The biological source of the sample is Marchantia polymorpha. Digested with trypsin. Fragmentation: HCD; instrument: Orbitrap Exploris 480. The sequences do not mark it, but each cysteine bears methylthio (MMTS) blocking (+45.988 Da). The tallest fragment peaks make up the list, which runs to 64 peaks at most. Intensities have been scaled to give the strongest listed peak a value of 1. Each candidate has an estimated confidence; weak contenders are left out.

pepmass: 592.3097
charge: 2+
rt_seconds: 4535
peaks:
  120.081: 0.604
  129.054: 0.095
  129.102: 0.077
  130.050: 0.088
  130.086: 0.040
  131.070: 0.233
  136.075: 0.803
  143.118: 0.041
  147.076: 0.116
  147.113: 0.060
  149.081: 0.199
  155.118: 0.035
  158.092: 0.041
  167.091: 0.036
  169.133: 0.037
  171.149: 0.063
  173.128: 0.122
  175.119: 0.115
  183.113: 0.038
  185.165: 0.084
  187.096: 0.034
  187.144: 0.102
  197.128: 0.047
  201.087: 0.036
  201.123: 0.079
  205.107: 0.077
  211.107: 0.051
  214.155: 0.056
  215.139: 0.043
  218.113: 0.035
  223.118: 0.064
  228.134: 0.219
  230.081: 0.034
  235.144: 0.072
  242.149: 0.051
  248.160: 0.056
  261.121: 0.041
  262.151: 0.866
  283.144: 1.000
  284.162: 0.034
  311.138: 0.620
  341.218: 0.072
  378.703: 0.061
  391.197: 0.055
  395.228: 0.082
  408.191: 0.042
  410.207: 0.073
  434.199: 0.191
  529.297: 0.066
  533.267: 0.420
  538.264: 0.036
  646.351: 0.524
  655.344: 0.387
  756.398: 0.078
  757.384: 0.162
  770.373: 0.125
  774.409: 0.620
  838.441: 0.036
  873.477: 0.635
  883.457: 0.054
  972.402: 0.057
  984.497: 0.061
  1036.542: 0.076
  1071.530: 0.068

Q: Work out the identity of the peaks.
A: {"y1 +R": 175.119, "y2 +S": 262.151, "y4 +GD": 434.199, "y5 +V": 533.267, "y6 +I": 646.351, "y7 +Q": 774.409, "y8 +V": 873.477, "y9 +Y": 1036.542, "b2 +FY": 311.138, "b3 +V": 410.207, "b4 +Q": 538.264, "y1-NH3": 158.092, "y7-H2O": 756.398, "y7-NH3": 757.384, "y7-H2O^2+": 378.703, "a2": 283.144, "int(QI-CO)": 214.155, "int(VQ)": 228.134, "int(QI)": 242.149, "int(VQI)": 341.218, "int(YVQ)": 391.197, "imm F": 120.081, "imm Y": 136.075}

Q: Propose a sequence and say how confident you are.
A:
1. FYVQIVGDSR 99%

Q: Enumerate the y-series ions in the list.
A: y1, y2, y4, y5, y6, y7, y8 and y9.

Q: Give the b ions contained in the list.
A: b2, b3 and b4.

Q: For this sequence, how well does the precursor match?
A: Expected m/z 592.3089; deviation +1.3 ppm.